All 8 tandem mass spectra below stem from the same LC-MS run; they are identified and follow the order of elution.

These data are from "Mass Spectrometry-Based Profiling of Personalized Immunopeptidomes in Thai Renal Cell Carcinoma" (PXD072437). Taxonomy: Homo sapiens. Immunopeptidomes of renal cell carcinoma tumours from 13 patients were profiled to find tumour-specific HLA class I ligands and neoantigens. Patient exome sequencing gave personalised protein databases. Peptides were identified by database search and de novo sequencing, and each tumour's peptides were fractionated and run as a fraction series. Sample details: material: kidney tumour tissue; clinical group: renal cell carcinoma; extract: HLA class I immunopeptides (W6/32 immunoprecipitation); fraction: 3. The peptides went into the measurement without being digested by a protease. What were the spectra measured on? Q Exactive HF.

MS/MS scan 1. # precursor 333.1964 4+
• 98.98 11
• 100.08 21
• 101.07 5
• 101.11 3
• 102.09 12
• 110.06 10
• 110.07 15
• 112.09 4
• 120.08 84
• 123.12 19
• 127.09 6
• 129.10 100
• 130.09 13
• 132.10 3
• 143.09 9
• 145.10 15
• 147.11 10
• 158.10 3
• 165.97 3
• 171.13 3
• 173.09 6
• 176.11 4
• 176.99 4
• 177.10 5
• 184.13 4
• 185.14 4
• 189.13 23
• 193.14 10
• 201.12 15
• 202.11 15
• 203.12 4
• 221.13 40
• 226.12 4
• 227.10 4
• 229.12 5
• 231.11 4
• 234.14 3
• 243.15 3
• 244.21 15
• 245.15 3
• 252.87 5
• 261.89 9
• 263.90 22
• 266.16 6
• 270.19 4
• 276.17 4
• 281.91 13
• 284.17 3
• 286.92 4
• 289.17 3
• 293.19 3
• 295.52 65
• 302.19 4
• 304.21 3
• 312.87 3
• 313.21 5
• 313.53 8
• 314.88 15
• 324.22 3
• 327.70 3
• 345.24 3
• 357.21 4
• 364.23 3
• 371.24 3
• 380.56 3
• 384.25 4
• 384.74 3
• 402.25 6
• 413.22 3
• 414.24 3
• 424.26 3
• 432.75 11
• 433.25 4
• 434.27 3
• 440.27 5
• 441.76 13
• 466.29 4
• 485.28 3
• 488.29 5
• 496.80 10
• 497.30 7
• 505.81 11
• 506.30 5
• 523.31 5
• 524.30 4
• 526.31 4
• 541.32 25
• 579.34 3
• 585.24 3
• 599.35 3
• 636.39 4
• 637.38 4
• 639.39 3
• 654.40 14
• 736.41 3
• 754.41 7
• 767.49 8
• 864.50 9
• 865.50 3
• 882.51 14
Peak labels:
y1-H2O+: 129.10
immonium F: 120.08
y4+: 541.32
a2+: 145.10
immonium H: 110.07
y5+: 654.40
y7+: 882.51
y1-NH3+: 130.09
y7++: 441.76
y8++: 505.81
y7-H2O++: 432.75
y8-H2O++: 496.80
y1+: 147.11
y7-H2O+: 864.50
y6+: 767.49
y8-NH3++: 497.30
b2+: 173.09
y2-H2O+: 266.16
y4-H2O+: 523.31
y3+: 440.27
y5-NH3+: 637.38
y5-H2O+: 636.39
y6++: 384.25
y7-NH3++: 433.25
immonium R-NH3: 112.09
internal KDL: 357.21
y4-NH3+: 524.30
y9++: 579.34
immonium K: 101.11
y7-NH3+: 865.50
internal LTR: 371.24
y5++: 327.70
y2+: 284.17
Best candidate: ATFKDLLTRHK (near certain, 99%)

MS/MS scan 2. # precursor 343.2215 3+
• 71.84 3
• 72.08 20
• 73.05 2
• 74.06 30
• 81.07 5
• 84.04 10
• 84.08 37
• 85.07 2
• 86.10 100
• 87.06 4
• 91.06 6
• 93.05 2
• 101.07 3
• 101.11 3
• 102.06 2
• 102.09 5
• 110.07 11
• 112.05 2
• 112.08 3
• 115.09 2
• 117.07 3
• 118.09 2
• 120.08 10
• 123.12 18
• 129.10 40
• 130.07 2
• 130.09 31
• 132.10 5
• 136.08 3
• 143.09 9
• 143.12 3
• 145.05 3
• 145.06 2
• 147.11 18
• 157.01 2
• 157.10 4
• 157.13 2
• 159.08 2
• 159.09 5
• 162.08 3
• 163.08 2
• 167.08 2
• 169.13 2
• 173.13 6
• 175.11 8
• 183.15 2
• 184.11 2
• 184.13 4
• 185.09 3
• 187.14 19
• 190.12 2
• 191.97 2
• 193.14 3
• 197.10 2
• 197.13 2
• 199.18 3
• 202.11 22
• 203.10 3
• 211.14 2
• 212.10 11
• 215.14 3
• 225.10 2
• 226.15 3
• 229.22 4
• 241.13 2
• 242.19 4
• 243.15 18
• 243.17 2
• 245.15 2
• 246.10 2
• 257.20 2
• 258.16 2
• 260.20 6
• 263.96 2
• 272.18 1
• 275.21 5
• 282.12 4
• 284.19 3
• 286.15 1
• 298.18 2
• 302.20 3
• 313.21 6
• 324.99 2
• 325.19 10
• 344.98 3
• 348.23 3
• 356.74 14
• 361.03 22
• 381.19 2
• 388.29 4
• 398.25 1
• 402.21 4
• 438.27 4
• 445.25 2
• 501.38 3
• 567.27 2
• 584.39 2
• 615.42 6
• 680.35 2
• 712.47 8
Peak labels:
immonium L/I: 86.10
y1-H2O+: 129.10
immonium K-NH3: 84.08
y1-NH3+: 130.09
y1++: 74.06
y1+: 147.11
y6++: 356.74
internal LPN: 325.19
y6+: 712.47
a2+: 175.11
y5+: 615.42
y2+: 275.21
immonium N: 87.06
internal LPNI: 438.27
y3+: 388.29
b2+: 203.10
b2-H2O+: 185.09
y6-NH3++: 348.23
immonium K: 101.11
y4+: 501.38
y2-H2O+: 257.20
b3-H2O+: 298.18
Best candidate: TTLPNILKK (near certain, 99%)

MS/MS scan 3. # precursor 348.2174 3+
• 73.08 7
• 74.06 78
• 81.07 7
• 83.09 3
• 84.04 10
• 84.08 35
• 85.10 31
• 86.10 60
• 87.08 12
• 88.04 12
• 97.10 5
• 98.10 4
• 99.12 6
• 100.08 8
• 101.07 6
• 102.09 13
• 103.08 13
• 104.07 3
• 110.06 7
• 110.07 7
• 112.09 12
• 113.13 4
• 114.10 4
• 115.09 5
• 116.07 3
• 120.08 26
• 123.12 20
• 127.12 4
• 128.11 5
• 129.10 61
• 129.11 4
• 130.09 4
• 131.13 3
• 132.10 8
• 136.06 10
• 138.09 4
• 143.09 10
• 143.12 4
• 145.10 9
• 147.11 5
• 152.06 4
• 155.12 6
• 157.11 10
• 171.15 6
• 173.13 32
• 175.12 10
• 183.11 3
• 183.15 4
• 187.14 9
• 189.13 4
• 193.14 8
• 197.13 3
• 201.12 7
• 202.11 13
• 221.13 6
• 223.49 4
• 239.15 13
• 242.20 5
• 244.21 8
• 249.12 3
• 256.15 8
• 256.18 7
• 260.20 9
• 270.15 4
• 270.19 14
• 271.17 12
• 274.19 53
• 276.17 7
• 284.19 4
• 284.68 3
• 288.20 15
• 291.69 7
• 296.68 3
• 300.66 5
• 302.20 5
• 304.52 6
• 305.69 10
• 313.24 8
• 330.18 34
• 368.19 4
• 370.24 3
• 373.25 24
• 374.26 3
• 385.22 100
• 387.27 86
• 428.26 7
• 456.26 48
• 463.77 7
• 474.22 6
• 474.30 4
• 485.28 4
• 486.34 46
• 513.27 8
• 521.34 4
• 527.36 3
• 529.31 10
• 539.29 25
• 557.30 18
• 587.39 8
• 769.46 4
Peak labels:
b3+: 385.22
y3+: 387.27
immonium T: 74.06
immonium L/I: 86.10
b4+: 456.26
y4+: 486.34
b5-H2O+: 539.29
b5+: 557.30
y2+: 288.20
b2+: 270.19
y2-NH3+: 271.17
immonium D: 88.04
immonium R-NH3: 112.09
a5+: 529.31
y5+: 587.39
y1+: 132.10
a4+: 428.26
a2+: 242.20
b5-H2O++: 270.15
a1+: 129.11
b3-NH3+: 368.19
y3-NH3+: 370.24
Best candidate: RIDATVVRI (near certain, 99%)

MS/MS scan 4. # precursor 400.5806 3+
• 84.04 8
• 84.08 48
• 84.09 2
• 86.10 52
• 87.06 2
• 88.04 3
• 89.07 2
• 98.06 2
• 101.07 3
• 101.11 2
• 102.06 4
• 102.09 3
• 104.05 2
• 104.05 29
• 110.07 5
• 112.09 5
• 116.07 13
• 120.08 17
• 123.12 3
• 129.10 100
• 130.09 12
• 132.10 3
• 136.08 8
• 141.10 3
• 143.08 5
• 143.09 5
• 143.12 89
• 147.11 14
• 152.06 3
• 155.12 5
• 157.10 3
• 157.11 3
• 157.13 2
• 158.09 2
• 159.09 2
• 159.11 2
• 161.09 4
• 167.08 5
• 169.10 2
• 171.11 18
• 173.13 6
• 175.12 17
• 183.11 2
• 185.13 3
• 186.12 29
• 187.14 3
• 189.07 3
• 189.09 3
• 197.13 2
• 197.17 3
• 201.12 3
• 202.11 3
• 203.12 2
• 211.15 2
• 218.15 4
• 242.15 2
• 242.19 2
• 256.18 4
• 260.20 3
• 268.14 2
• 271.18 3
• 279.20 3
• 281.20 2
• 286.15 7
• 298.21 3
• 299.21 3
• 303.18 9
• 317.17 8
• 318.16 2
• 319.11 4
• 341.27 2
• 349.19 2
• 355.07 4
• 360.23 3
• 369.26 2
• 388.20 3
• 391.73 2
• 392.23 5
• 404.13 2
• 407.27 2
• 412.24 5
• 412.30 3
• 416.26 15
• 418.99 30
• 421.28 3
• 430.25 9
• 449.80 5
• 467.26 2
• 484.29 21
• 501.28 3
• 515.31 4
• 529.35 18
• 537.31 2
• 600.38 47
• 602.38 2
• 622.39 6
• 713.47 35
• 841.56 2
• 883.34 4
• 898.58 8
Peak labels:
a2+: 143.12
immonium L/I: 86.10
immonium K-NH3: 84.08
y5+: 600.38
y6+: 713.47
internal GK: 186.12
immonium M: 104.05
b2+: 171.11
y4+: 529.35
y1+: 175.12
y3+: 416.26
internal MGKI: 430.25
y2+: 303.18
immonium Q-NH3: 84.04
internal MGK: 317.17
y8+: 898.58
y2-NH3+: 286.15
immonium R-NH3: 112.09
y8++: 449.80
y9++: 515.31
immonium Q: 101.07
y1-H2O+: 157.11
internal MG: 189.07
internal IAL: 298.21
y7++: 421.28
internal GKI: 299.21
internal IA: 185.13
y7+: 841.56
y1-NH3+: 158.09
internal IQ: 242.15
immonium K: 101.11
internal KI: 242.19
internal IA-CO: 157.13
Best candidate: AVMGKIALIQR (near certain, 99%)

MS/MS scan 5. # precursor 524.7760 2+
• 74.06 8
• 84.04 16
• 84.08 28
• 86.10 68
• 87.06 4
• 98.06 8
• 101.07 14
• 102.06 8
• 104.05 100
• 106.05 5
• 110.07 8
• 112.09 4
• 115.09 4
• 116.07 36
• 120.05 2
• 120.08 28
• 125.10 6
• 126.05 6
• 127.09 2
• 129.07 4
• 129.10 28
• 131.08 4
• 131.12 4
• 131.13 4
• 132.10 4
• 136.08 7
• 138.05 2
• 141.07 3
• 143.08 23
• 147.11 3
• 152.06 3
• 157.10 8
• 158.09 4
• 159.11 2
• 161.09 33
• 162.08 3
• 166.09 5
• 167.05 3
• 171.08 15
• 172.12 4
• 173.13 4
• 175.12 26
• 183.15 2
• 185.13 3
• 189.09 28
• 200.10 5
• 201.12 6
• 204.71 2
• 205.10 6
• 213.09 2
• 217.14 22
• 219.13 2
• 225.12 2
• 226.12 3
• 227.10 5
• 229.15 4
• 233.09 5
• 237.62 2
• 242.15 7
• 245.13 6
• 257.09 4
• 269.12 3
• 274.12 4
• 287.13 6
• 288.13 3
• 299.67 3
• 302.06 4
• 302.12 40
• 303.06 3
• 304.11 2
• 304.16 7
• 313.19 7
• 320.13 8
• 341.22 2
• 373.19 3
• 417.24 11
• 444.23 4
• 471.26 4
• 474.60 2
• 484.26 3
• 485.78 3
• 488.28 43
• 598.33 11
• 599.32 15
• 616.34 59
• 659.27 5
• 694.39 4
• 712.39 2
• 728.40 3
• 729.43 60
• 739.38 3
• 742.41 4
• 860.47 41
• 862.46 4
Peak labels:
immonium M: 104.05
immonium L/I: 86.10
y6+: 729.43
y5+: 616.34
y4+: 488.28
y7+: 860.47
b3-H2O+: 302.12
a2+: 161.09
b2+: 189.09
y1+: 175.12
internal ML-CO: 217.14
immonium E-H2O: 84.04
y5-NH3+: 599.32
b2-H2O+: 171.08
immonium Q: 101.07
y3+: 417.24
y5-H2O+: 598.33
b3+: 320.13
immonium E: 102.06
immonium T: 74.06
internal LQ: 242.15
y2+: 304.16
internal LQA: 313.19
internal ML: 245.13
y2-NH3+: 287.13
internal TM-CO: 205.10
internal TM: 233.09
internal QA: 200.10
y4-NH3+: 471.26
internal MLQA: 444.23
y1-NH3+: 158.09
immonium R-NH3: 112.09
y5-H2O++: 299.67
internal MLQ: 373.19
internal AI: 185.13
Best candidate: STMLQAIER (near certain, 99%)

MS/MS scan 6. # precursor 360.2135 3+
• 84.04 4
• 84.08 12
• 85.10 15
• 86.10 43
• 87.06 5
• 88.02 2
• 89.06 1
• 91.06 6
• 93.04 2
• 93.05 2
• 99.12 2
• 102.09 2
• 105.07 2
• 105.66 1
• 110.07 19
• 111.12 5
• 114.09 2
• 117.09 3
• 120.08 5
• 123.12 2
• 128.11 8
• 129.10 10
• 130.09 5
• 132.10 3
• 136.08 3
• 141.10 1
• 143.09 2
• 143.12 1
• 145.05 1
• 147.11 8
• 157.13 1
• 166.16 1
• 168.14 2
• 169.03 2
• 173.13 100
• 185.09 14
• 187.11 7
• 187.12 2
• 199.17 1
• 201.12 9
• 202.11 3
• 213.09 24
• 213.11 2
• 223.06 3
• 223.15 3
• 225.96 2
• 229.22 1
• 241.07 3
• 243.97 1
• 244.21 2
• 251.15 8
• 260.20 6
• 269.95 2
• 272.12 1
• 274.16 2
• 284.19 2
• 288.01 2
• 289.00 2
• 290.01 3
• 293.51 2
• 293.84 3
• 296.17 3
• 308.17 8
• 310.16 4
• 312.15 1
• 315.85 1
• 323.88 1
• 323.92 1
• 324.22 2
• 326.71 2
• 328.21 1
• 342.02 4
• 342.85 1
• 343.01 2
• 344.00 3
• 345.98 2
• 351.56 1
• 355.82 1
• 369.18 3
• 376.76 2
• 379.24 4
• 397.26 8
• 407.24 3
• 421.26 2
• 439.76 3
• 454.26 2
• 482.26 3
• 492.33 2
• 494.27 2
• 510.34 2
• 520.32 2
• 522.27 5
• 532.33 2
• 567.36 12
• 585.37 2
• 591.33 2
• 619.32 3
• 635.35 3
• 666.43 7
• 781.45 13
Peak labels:
a2+: 173.13
immonium L/I: 86.10
internal PD: 213.09
immonium H: 110.07
internal PD-CO: 185.09
y7+: 781.45
y5+: 567.36
immonium K-NH3: 84.08
y1-H2O+: 129.10
b2+: 201.12
internal LH: 251.15
y3+: 397.26
y1+: 147.11
internal GLH: 308.17
y6+: 666.43
y2+: 260.20
y1-NH3+: 130.09
y3-H2O+: 379.24
internal VGLH: 407.24
internal PDVGLH: 619.32
internal PDVGL: 482.26
internal PDVG: 369.18
y8++: 439.76
internal LH-CO: 223.15
y5++: 284.19
y4+: 510.34
y8+++: 293.51
internal GLHL: 421.26
y4-H2O+: 492.33
internal PDV: 312.15
internal DVG: 272.12
Best candidate: SIPDVGLHLK (near certain, 99%)

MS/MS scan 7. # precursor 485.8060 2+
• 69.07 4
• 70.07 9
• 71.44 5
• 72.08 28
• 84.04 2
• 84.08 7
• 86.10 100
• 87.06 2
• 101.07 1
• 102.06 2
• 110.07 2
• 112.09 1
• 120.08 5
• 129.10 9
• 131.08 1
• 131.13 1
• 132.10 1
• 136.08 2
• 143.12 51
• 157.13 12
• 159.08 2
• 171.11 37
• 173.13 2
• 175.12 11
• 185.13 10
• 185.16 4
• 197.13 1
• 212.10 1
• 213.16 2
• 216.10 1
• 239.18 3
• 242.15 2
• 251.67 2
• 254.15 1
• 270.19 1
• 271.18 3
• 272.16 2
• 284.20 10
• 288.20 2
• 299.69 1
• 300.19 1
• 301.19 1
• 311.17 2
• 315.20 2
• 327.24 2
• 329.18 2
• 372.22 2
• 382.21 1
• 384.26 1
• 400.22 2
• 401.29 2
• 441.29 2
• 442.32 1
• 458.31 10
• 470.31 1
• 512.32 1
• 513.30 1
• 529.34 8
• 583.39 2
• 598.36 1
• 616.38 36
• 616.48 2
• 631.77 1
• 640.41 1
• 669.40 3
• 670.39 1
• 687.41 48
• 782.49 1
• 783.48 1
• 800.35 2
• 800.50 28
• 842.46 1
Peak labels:
immonium L/I: 86.10
a2+: 143.12
y7+: 687.41
b2+: 171.11
y6+: 616.38
immonium V: 72.08
y8+: 800.50
internal IA-CO: 157.13
y1+: 175.12
y4+: 458.31
b3+: 284.20
internal IA: 185.13
y5+: 529.34
internal VI-CO: 185.16
y2-NH3+: 271.18
y7-H2O+: 669.40
internal VI: 213.16
y2+: 288.20
internal AGL: 242.15
internal SAGL: 329.18
internal AS: 159.08
y4-NH3+: 441.29
internal IAS: 272.16
y3+: 401.29
internal SAG: 216.10
immonium R-NH3: 112.09
internal AS-CO: 131.08
b6+: 513.30
y3-NH3+: 384.26
y2-H2O+: 270.19
y6-H2O++: 299.69
internal IAS-H2O: 254.15
y8-H2O+ M+1: 783.48
y6-H2O+: 598.36
y8-H2O+: 782.49
y7-NH3+: 670.39
y5-NH3+: 512.32
Best candidate: AVIASAGLLR (near certain, 99%)

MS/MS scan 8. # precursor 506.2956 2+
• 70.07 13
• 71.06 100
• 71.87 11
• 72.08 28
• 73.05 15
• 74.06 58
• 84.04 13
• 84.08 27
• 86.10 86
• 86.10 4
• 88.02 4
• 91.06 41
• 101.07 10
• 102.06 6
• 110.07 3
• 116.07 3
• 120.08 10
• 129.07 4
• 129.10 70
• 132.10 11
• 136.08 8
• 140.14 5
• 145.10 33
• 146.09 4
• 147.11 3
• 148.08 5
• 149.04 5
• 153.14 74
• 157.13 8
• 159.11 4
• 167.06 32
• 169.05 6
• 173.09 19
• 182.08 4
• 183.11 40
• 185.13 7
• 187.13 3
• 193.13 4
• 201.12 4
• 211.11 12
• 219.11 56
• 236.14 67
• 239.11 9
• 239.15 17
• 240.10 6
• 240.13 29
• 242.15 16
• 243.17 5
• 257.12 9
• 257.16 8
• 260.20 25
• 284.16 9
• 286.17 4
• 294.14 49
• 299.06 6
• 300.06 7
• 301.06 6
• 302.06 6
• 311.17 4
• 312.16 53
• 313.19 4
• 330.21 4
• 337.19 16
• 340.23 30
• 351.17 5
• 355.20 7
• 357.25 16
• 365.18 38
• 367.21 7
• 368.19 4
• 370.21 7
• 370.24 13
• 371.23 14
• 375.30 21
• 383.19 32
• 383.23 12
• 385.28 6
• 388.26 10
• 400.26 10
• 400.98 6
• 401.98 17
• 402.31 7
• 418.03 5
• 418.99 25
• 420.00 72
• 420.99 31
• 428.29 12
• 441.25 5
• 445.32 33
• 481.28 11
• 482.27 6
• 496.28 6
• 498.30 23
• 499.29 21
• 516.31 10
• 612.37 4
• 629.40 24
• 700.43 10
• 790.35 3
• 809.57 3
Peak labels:
immonium L/I: 86.10
immonium T: 74.06
b3+: 312.16
b3-H2O+: 294.14
a2+: 183.11
b4-H2O+: 365.18
b4+: 383.19
immonium V: 72.08
immonium K-NH3: 84.08
y2+: 260.20
y5+: 629.40
y4-H2O+: 498.30
y4-NH3+: 499.29
y3-NH3+: 371.23
y3-H2O+: 370.24
a1+: 84.04
b2+: 211.11
y1+: 132.10
immonium Q: 101.07
y6+: 700.43
y4+: 516.31
y3+: 388.26
a3+: 284.16
internal LQQ: 370.21
a4+: 355.20
b5+: 496.28
internal ALQQ: 441.25
y2-NH3+: 243.17
y5-NH3+: 612.37
internal TAL: 286.17
internal ALQ: 313.19
Best candidate: (pyro)-QVTALQQKI (near certain, 99%)